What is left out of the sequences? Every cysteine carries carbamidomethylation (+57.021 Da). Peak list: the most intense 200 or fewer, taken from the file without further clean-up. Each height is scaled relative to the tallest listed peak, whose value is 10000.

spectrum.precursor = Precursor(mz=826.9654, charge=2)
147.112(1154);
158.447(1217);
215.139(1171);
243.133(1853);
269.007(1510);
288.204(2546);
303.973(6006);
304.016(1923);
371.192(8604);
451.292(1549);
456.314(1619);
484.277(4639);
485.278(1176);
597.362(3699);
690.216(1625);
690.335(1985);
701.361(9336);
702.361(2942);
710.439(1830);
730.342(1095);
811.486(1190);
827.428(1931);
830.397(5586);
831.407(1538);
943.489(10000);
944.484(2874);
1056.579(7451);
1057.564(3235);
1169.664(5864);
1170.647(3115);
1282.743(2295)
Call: LEQILILEPSNDLR
Reliability: 0.99
Theoretical neutral mass: 1651.9145 Da
Mass error: +1.1 ppm
Bonds covered: 8 of 13
Protein match: Vesicle-associated membrane protein-associated protein A (vapa, A0AC36K3U2)
Protein's organism: Danio rerio
Precursor neutral mass: 1651.916 Da
Residues whose order the peaks leave open: L1-E2, P9-D12, L13-R14
Labelled peaks: 288.204 y2, 701.361 y6, 830.397 y7, 943.489 y8, 1056.579 y9, 1169.664 y10, 1282.743 y11, 243.133 b2, 371.192 b3, 484.277 b4, 597.362 b5, 710.439 b6, 215.139 a2, 485.278 b4 M+1, 702.361 y6 M+1, 831.407 y7 M+1, 944.484 y8 M+1

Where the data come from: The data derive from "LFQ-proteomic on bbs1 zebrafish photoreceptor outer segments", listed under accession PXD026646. This sample is of Danio rerio origin. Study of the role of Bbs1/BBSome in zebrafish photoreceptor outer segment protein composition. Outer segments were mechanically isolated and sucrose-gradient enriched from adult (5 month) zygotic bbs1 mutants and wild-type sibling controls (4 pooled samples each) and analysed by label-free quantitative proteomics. Cleaved with trypsin. Mass spectrometer: Q Exactive HF. Fragmentation method: HCD.